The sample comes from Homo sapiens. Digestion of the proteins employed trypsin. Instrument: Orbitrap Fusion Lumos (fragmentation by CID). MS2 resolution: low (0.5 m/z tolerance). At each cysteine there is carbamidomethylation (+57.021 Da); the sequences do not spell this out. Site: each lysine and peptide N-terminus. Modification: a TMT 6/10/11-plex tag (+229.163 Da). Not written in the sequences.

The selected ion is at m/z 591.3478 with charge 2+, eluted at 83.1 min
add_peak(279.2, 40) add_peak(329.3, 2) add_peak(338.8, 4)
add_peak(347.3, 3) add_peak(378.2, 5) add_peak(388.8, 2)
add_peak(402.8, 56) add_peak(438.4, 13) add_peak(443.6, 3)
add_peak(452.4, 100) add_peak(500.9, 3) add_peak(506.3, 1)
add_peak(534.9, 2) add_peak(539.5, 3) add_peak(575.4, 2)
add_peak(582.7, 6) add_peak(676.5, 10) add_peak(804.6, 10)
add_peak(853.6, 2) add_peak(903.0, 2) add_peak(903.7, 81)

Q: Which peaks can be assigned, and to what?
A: 279.2: y2, 329.3: b1, 338.8: b4 2+, 378.2: y3, 402.8: b5 2+, 452.4: b6 2+, 500.9: b7 2+, 506.3: y4, 539.5: b3, 676.5: b4, 804.6: b5, 853.6: y7, 903.7: b6

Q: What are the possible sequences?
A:
* VPLHQVPY | 99%

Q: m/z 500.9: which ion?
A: mz=500.9; ion=b7 2+; description=the first 7 residues (VPLHQVP), charge 2+

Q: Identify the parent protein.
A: Nucleolar protein 6 (NOL6, Q9H6R4), residues 139 to 146.